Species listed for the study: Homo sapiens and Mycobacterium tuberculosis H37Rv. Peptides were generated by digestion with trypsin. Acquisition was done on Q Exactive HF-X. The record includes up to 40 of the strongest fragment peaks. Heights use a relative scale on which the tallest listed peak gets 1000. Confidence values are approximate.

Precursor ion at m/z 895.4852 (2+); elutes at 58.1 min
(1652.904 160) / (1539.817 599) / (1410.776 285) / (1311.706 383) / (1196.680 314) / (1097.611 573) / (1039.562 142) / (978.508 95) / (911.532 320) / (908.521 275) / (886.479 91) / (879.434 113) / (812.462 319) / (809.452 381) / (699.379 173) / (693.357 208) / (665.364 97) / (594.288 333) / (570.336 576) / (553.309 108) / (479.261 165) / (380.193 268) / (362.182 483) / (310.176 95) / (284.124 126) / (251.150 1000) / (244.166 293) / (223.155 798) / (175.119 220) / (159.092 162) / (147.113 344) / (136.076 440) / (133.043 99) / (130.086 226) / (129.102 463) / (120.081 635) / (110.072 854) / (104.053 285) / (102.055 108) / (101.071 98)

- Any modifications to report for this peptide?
  Modifications to report: none.

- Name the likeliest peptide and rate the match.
  HLEVDVWVIEPQGLR
ID confidence: secure, 99%

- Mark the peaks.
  {"b2": 251.150, "imm. H": 110.072, "a2": 223.155, "y13": 1539.817, "y5": 570.336, "y9": 1097.611, "b3-H2O": 362.182, "y11": 1311.706, "b5": 594.288, "y8": 911.532, "y7": 812.462, "y10": 1196.680, "y12": 1410.776, "b3": 380.193, "y1": 175.119, "b6": 693.357, "y6": 699.379, "b4": 479.261, "imm. W": 159.092, "y14": 1652.904, "b7": 879.434, "imm. E": 102.055, "y5-NH3": 553.309, "imm. Q": 101.071, "a6": 665.364, "b8": 978.508, "precursor-H2O^2": 886.479}